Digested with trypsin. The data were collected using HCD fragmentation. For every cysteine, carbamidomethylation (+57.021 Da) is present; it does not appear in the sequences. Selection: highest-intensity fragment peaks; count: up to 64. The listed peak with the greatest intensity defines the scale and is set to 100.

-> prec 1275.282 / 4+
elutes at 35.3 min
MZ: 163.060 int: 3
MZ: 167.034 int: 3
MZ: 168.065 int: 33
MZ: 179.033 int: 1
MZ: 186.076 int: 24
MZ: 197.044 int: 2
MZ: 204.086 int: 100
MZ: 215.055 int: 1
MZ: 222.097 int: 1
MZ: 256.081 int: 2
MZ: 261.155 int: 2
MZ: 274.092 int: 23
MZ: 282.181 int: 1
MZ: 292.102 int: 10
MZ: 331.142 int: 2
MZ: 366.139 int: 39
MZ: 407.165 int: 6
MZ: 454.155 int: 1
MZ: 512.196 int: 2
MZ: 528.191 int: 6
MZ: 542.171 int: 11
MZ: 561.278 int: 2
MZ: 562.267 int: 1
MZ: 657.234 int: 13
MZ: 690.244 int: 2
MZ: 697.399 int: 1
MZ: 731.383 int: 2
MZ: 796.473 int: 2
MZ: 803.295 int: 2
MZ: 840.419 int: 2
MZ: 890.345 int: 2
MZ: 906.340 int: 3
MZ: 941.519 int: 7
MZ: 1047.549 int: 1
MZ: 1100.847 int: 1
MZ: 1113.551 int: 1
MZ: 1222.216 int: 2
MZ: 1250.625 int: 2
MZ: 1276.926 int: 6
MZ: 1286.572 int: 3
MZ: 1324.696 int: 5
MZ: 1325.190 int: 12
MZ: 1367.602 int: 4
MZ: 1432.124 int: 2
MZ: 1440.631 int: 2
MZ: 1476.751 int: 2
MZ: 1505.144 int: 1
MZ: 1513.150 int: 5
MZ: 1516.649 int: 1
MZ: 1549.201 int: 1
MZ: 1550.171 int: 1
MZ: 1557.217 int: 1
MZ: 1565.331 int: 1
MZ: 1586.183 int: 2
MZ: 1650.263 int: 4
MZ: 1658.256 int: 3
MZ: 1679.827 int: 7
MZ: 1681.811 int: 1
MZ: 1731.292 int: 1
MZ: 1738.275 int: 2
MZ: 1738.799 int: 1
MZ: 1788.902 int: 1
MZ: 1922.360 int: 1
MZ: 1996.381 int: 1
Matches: none found
Precursor neutral mass: 5097.099 Da